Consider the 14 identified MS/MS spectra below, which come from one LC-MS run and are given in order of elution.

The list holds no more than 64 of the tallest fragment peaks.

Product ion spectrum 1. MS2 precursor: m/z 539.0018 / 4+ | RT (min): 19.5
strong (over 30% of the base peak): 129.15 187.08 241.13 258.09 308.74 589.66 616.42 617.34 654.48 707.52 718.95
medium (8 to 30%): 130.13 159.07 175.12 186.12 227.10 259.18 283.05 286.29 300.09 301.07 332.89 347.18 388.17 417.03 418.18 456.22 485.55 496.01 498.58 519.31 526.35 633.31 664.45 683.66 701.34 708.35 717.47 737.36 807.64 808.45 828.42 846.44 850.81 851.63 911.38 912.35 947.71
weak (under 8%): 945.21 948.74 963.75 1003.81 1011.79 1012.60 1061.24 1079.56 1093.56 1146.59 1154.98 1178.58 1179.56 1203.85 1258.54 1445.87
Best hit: EQDRAHACPAVEETPMNVR
Assignment confidence: 0.90
Protein: Melatonin-related receptor (GPR50, Q13585)
Assignments: 175.12 (y1), 187.08 (b3++), 241.13 (b2-NH3), 258.09 (b2), 301.07 (b5++), 308.74 (y5++), 388.17 (y3), 456.22 (b8++), 496.01 (b9-H2O++), 519.31 (y4), 589.66 (b11++ or b16+++), 616.42 (y5), 617.34 (y5 isotope), 654.48 (b12++), 664.45 (y12-H2O++), 717.47 (y6), 718.95 (b13++), 737.36 (b6), 828.42 (y7-H2O), 846.44 (y7), 911.38 (b8), 912.35 (b8 isotope), 1012.60 (y18++), 1079.56 (b10), 1178.58 (b11), 1179.56 (b11 isotope)

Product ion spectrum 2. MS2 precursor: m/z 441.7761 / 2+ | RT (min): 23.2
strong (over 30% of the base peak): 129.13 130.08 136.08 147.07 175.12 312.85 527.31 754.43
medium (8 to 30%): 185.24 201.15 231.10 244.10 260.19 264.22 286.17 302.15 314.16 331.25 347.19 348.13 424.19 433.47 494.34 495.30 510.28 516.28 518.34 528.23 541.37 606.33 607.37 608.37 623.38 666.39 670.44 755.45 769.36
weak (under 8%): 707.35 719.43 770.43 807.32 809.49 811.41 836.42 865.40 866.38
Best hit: KFIYALK
Assignment confidence: 0.99
PTMs: none; Formula: C45H71N9O9; Intensity explained: 39%; Protein: HEAT repeat-containing protein 1 (HEATR1, Q9H583); Order not shown by the fragments: none
Assignments: 129.13 (y1-H2O), 136.08 (immonium Y), 147.07 (y1), 260.19 (y2), 314.16 (y3-NH3), 331.25 (y3), 494.34 (y4), 606.33 (b5-NH3), 607.37 (y5), 608.37 (y5 isotope), 623.38 (b5), 719.43 (b6-NH3), 754.43 (y6)

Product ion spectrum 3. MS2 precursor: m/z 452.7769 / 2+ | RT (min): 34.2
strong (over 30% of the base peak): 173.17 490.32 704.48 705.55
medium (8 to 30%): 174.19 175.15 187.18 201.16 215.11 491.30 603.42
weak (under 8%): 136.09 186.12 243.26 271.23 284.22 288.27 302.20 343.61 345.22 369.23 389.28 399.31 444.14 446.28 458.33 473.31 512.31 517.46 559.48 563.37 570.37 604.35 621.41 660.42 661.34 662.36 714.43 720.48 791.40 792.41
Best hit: LSTSGAIKK
Assignment confidence: 0.99
PTMs: none; Formula: C39H73N11O13; Intensity explained: 62%; Protein: Centrosomal protein of 164 kDa (CEP164, Q9UPV0); Order not shown by the fragments: A6-K9
Assignments: 173.17 (a2), 201.16 (b2), 284.22 (b3-H2O), 302.20 (b3), 389.28 (b4), 446.28 (b5), 603.42 (y6), 604.35 (y6 isotope), 704.48 (y7), 705.55 (y7 isotope), 791.40 (y8), 792.41 (y8 isotope)

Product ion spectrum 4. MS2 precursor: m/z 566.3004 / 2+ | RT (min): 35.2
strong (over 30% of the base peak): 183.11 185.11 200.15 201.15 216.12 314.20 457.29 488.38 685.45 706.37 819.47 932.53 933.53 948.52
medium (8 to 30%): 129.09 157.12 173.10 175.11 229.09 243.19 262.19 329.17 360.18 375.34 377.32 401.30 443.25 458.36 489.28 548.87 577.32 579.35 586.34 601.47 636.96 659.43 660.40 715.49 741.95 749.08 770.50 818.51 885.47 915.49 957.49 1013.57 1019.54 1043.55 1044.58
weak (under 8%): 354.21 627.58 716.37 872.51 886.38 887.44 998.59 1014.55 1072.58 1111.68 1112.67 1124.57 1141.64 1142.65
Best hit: AQNCNILLSR
Assignment confidence: 0.90
Protein: Disheveled-associated activator of morphogenesis 1 (DAAM1, Q9Y4D1)
Assignments: 157.12 (y1-H2O), 175.11 (y1), 183.11 (b2-NH3), 200.15 (b2), 262.19 (y2), 314.20 (b3), 375.34 (y3), 488.38 (y4), 489.28 (y4 isotope), 601.47 (y5), 715.49 (y6), 716.37 (y6 isotope), 818.51 (y7), 915.49 (y8-NH3), 932.53 (y8), 933.53 (y8 isotope), 957.49 (b9), 1043.55 (y9-NH3)

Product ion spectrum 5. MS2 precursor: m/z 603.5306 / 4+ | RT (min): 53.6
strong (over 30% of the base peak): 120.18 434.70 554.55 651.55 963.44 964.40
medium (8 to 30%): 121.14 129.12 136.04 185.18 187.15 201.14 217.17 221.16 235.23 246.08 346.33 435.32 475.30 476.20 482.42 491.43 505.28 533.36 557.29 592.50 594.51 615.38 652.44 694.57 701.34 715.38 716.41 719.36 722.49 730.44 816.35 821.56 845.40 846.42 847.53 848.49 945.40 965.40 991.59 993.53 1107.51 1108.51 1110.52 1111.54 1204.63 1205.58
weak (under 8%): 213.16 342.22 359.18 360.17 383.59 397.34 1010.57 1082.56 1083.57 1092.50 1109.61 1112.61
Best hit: FTFHSVEDFPPPDEYKPCQK
Assignment confidence: 0.90
Protein: WAS/WASL-interacting protein family member 3 (WIPF3, A6NGB9)
Assignments: 120.18 (immonium F), 129.12 (y1-H2O), 136.04 (immonium Y), 221.16 (a2), 434.70 (y11+++), 475.30 (y4), 476.20 (y4 isotope), 482.42 (b8++), 505.28 (a4), 533.36 (b4), 554.55 (y9++), 651.55 (y11++), 701.34 (b12++ or b6-H2O), 719.36 (b6), 848.49 (b7), 945.40 (b8-H2O), 963.44 (b8), 964.40 (b8 isotope), 993.53 (y8-NH3), 1010.57 (y8), 1092.50 (b9-H2O), 1107.51 (y9), 1108.51 (y9 isotope), 1110.52 (b9), 1111.54 (b9 isotope), 1204.63 (y10), 1205.58 (y10 isotope)

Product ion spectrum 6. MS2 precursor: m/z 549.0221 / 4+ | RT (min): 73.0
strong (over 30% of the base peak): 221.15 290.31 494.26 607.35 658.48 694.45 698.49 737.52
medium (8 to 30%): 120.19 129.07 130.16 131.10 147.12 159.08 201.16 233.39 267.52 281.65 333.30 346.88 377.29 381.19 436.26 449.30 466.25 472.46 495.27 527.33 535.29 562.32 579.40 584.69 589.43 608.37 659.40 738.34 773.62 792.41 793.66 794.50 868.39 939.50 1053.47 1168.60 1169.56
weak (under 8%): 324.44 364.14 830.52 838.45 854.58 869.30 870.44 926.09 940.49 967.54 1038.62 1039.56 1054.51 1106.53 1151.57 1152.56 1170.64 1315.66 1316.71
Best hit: GGHEIILSAFDNFKEVCGEK
Assignment confidence: 0.90
Protein: Formin-like protein 2 (FMNL2, Q96PY5)
Assignments: 120.19 (immonium F), 129.07 (y1-H2O), 147.12 (y1), 333.30 (y3), 364.14 (b4-NH3), 381.19 (b4), 436.26 (y4), 466.25 (a5), 494.26 (b5), 495.27 (b5 isotope), 527.33 (y9++), 535.29 (y5), 579.40 (a6), 584.69 (y10++), 607.35 (b6), 608.37 (b6 isotope), 658.48 (y11++), 737.52 (y13++), 792.41 (y7), 939.50 (y8), 940.49 (y8 isotope), 1053.47 (y9), 1054.51 (y9 isotope), 1151.57 (y10-NH3), 1152.56 (y10-NH3 isotope), 1168.60 (y10), 1169.56 (y10 isotope), 1315.66 (y11), 1316.71 (y11 isotope)

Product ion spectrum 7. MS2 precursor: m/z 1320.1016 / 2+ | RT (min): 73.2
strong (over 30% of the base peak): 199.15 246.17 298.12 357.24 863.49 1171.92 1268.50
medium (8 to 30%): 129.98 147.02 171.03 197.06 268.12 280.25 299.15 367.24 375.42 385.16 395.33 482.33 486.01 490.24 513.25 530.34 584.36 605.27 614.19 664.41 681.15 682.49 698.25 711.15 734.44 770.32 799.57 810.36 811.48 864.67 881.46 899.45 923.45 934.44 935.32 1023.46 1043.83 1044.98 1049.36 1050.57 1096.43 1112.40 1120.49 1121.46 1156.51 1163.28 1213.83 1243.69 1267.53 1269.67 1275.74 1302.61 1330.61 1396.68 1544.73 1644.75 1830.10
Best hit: TPVPSTVQANTFEFADAEEDDEVK
Assignment confidence: 0.99
PTMs: none; Formula: C114H171N27O45; Intensity explained: 56%; Protein: Cdc42 effector protein 1 (CDC42EP1, Q00587); Order not shown by the fragments: T1-P2, T6-V7
Assignments: 147.02 (y1), 171.03 (a2), 199.15 (b2), 246.17 (y2), 280.25 (b3-H2O), 298.12 (b3), 357.24 (y3-H2O), 367.24 (a4), 375.42 (y3), 395.33 (b4), 482.33 (b5), 490.24 (y4), 605.27 (y5), 664.41 (b7-H2O), 682.49 (b7), 734.44 (y6), 810.36 (b8), 863.49 (y7), 864.67 (y7 isotope), 881.46 (b9), 934.44 (y8), 935.32 (y8 isotope), 1049.36 (y9), 1096.43 (b11), 1120.49 (y10), 1171.92 (y21++), 1243.69 (b12), 1267.53 (y11), 1396.68 (y12), 1644.75 (y14)

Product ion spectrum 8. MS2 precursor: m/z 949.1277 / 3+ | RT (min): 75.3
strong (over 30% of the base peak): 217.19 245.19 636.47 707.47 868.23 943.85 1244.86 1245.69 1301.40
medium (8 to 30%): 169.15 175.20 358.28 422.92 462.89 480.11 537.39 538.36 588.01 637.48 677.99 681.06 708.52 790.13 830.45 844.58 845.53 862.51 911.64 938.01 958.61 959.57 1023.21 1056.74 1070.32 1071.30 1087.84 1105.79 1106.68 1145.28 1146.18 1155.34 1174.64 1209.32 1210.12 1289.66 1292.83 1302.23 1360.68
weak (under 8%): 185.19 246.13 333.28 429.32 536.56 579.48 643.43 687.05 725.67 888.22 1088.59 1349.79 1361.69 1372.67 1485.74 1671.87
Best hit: LMLAQDEERQASLADCLNHAVGFASR
Assignment confidence: 0.90
Protein: Exportin-T (XPOT, O43592)
Assignments: 175.20 (y1), 217.19 (a2), 245.19 (b2), 333.28 (y3), 358.28 (b3), 422.92 (y8++), 429.32 (b4), 480.11 (y9++), 536.56 (y10++), 537.39 (y5), 538.36 (y5 isotope), 588.01 (y11++), 636.47 (y6), 637.48 (y6 isotope), 643.43 (b11++), 681.06 (y13++), 687.05 (b12++), 707.47 (y7), 708.52 (y7 isotope), 725.67 (y20+++), 830.45 (y23+++), 844.58 (y8), 845.53 (y8 isotope), 868.23 (y24+++), 888.22 (b16++), 911.64 (y25+++), 958.61 (y9), 959.57 (y9 isotope), 1023.21 (y19++), 1070.32 (b19++), 1087.84 (y20++), 1105.79 (b20++), 1145.28 (y21++), 1155.34 (b21++), 1174.64 (y11), 1209.32 (y22++), 1244.86 (y23++), 1289.66 (y12), 1292.83 (b24++), 1301.40 (y24++), 1360.68 (y13), 1361.69 (y13 isotope), 1372.67 (b12), 1485.74 (b13), 1671.87 (b15)

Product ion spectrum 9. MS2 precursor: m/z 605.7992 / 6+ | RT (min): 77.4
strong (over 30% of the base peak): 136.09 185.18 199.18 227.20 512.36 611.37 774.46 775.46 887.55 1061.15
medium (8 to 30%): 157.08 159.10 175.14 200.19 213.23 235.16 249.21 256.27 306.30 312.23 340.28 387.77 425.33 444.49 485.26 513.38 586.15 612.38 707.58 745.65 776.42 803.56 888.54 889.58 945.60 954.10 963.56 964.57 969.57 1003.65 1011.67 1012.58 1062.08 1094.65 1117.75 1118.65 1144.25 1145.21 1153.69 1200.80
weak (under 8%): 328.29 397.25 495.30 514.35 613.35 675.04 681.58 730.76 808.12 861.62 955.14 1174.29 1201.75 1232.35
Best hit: ILIVDWDVHHGNGTQHMFEDDPSVLYVSLHR
Assignment confidence: 0.90
PTMs: none; Formula: C163H241N45O48S; Intensity explained: 59%; Protein: Protein deacetylase HDAC6 (HDAC6, Q9UBN7); Order not shown by the fragments: V4-D21, P22-V24
Assignments: 136.09 (immonium Y), 157.08 (y1-H2O or y2++), 159.10 (immonium W), 175.14 (y1), 199.18 (a2), 213.23 (y3++), 227.20 (b2), 306.30 (y5++), 312.23 (y2), 340.28 (b3), 387.77 (y6++), 425.33 (y3), 444.49 (y7++), 495.30 (y4-NH3), 512.36 (y4), 513.38 (y4 isotope), 586.15 (y10++), 611.37 (y5), 612.38 (y5 isotope), 774.46 (y6), 775.46 (y6 isotope), 887.55 (y7), 888.54 (y7 isotope), 969.57 (y8-NH3), 1153.69 (y10-NH3)

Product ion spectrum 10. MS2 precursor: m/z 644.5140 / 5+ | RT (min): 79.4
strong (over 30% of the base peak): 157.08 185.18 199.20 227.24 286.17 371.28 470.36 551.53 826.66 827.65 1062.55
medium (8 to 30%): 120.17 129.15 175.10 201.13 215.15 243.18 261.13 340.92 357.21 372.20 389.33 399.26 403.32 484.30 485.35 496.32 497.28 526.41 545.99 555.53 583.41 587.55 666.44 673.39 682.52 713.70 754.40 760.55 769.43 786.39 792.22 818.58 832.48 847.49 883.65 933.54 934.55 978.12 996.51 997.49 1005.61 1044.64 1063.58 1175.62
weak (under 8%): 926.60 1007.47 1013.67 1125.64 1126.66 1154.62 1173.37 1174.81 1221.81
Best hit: AIVDALPPPCESACTVPTDVDKWFHHQKN
Assignment confidence: 0.90
Protein: Inorganic pyrophosphatase (PPA1, Q15181)
Assignments: 120.17 (immonium F), 157.08 (a2), 185.18 (b2), 243.18 (y2-H2O), 261.13 (y2), 371.28 (y3-H2O), 389.33 (y3), 399.26 (b4), 470.36 (b5), 526.41 (y4), 583.41 (b6), 826.66 (y13++), 847.49 (y22+++), 883.65 (b18++), 926.60 (y15++), 978.12 (y16++), 996.51 (y7), 1013.67 (y17++), 1173.37 (y20++), 1175.62 (b12-H2O)

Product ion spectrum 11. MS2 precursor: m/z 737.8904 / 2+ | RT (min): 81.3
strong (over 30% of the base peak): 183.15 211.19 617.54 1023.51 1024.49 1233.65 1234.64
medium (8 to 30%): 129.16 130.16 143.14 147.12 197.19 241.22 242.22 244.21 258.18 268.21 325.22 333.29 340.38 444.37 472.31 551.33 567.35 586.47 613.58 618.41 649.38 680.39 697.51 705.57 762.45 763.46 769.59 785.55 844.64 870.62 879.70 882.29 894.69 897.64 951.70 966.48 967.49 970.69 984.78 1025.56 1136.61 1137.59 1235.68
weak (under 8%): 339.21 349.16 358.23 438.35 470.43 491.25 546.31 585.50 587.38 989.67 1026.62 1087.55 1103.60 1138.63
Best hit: AAVPLGGFLCNVADK
Assignment confidence: 0.90
Protein: FAST kinase domain-containing protein 5, mitochondrial (FASTKD5, Q7L8L6)
Assignments: 129.16 (y1-H2O), 143.14 (b2), 147.12 (y1), 242.22 (b3), 244.21 (y2-H2O), 333.29 (y3), 339.21 (b4), 491.25 (b6-H2O), 546.31 (y5), 617.54 (y12++), 649.38 (y6), 762.45 (y7), 763.46 (y7 isotope), 966.48 (y9), 967.49 (y9 isotope), 1023.51 (y10), 1024.49 (y10 isotope), 1136.61 (y11), 1137.59 (y11 isotope), 1233.65 (y12), 1234.64 (y12 isotope)

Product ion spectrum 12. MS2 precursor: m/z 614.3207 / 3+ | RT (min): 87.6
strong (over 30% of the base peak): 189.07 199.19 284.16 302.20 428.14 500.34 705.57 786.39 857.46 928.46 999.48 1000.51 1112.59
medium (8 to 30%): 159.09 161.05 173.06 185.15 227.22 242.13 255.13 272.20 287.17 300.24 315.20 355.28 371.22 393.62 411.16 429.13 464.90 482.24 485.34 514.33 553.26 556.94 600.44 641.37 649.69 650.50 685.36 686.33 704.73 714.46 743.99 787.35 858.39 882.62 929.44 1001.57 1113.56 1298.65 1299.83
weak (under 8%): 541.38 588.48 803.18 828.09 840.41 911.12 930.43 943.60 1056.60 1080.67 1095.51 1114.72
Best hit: TSLIQWLAAATGNHCVR
Assignment confidence: 0.90
Protein: Midasin (MDN1, Q9NU22)
Assignments: 159.09 (immonium W), 161.05 (a2), 189.07 (b2), 272.20 (b5++), 284.16 (b3-H2O), 302.20 (b3), 393.62 (y7++), 464.90 (y9++), 500.34 (y10++), 514.33 (y4), 556.94 (y11++), 649.69 (y12++), 685.36 (y6), 686.33 (y6 isotope), 786.39 (y7), 787.35 (y7 isotope), 840.41 (y8-NH3), 857.46 (y8), 858.39 (y8 isotope), 928.46 (y9), 929.44 (y9 isotope), 999.48 (y10), 1000.51 (y10 isotope), 1095.51 (y11-NH3), 1112.59 (y11), 1113.56 (y11 isotope), 1298.65 (y12)

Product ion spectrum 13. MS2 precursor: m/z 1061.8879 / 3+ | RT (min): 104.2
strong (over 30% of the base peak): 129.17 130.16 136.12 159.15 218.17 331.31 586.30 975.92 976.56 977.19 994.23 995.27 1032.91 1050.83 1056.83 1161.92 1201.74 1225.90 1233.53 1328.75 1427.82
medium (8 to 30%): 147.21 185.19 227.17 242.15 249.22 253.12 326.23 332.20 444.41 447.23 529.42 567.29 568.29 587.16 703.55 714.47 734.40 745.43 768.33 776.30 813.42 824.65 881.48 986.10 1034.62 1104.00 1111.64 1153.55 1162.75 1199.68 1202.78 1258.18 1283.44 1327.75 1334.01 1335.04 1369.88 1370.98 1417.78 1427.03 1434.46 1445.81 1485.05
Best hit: WMEACLKEELPSPVELEESLRNGVLLAK
Assignment confidence: 0.90
Protein: Ras GTPase-activating-like protein IQGAP3 (IQGAP3, Q86VI3)
Assignments: 129.17 (y1-H2O), 147.21 (y1), 159.15 (immonium W), 218.17 (y2), 331.31 (y3), 444.41 (y4), 447.23 (b3), 714.47 (y7), 734.40 (b6), 881.48 (b23+++), 975.92 (y18++), 1032.91 (y19++), 1161.92 (y21++), 1199.68 (y11), 1225.90 (y22++), 1233.53 (b10), 1328.75 (y12), 1334.01 (y24++), 1417.78 (b12), 1427.03 (b25++)

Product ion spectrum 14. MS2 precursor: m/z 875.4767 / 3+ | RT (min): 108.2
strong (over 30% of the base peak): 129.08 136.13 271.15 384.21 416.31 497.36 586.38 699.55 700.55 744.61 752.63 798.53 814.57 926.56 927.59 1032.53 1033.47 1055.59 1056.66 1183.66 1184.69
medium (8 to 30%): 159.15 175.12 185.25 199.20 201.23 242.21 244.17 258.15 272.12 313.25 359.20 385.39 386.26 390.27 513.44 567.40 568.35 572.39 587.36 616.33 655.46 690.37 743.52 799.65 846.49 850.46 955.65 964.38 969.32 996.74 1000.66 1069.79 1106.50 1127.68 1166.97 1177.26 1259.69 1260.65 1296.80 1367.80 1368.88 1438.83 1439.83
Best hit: AAQLIGTCSQNVAAIQEQVLGLGALR
Assignment confidence: 0.90
Protein: Hsp70-binding protein 1 (HSPBP1, Q9NZL4)
Assignments: 175.12 (y1), 271.15 (b3), 359.20 (y3), 384.21 (b4), 385.39 (b4 isotope), 416.31 (y4), 497.36 (b5), 586.38 (y6), 587.36 (y6 isotope), 655.46 (b7), 699.55 (y7), 700.55 (y7 isotope), 798.53 (y8), 799.65 (y8 isotope), 926.56 (y9), 927.59 (y9 isotope), 1055.59 (y10), 1056.66 (y10 isotope), 1183.66 (y11), 1184.69 (y11 isotope), 1296.80 (y12), 1367.80 (y13), 1368.88 (y13 isotope), 1438.83 (y14), 1439.83 (y14 isotope)

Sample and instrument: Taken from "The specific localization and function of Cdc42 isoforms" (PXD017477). Taxon: Homo sapiens. Sample conditions: strain: HEK; material: cell lysate; extract: GFP-Trap immunoprecipitation, on-bead trypsin/LysC digest; time: 2 days after transfection. Enzyme: trypsin. Instrument and fragmentation method: Orbitrap Fusion, HCD. Expect fragment mass errors of up to 0.5 m/z.